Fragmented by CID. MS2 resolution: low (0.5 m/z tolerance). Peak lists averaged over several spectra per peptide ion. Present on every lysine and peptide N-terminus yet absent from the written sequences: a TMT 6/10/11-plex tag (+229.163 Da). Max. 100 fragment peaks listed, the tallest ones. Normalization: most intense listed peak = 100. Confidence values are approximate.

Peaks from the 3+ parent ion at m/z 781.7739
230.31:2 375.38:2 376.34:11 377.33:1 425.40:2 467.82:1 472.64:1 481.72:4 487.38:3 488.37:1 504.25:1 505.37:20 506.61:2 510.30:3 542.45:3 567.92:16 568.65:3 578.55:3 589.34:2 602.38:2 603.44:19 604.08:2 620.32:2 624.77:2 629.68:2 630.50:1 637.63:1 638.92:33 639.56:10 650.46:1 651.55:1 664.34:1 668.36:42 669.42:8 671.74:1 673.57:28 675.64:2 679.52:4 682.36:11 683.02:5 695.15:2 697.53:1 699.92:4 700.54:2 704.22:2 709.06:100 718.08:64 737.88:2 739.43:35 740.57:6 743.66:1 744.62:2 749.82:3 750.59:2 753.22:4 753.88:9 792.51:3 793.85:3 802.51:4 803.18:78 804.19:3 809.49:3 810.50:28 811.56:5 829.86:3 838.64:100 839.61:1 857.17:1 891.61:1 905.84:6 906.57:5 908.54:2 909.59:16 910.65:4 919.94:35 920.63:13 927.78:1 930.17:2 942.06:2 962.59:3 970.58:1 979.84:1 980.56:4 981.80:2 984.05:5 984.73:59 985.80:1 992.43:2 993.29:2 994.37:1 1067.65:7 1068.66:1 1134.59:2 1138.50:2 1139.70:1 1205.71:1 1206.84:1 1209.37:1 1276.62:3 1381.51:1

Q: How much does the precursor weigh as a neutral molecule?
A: It is 2342.300 Da, since (m/z − 1.00728) × 3 gives that value.

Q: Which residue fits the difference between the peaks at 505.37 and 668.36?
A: The gap is 162.99, which matches tyrosine (Y), residue mass 163.06.

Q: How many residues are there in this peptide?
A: 20 amino acid residues.

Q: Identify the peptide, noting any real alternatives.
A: LGAAHLGLGDAASAVAAYEK
Certainty: 0.99

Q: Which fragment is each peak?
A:
- 376.34: y1
- 377.33: y1 13C
- 425.40: b7^2
- 487.38: y2-H2O
- 488.37: y2-H2O 13C
- 505.37: y2
- 542.45: b4
- 567.92: b10^2
- 603.44: b11^2
- 638.92: b12^2
- 668.36: y3
- 669.42: y3 13C
- 673.57: b13-H2O^2
- 679.52: b5
- 682.36: b13^2 or y12-H2O^2
- 709.06: b14-H2O^2
- 718.08: b14^2
- 739.43: y4
- 740.57: y4 13C
- 803.18: b16^2
- 810.50: y5
- 811.56: y5 13C
- 838.64: b17^2
- 909.59: y6
- 910.65: y6 13C
- 919.94: b18^2
- 980.56: y7
- 984.73: b19^2
- 1067.65: y8
- 1068.66: y8 13C
- 1276.62: b12

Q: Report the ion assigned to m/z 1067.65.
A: mz=1067.65; ion=y8; description=the last 8 residues (SAVAAYEK), charge 1+

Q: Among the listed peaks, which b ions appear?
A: b4, b5, b7, b10, b11, b12, b14, b16, b17, b18 and b19.

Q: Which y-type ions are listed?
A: y1, y2, y3, y4, y5, y6, y7 and y8.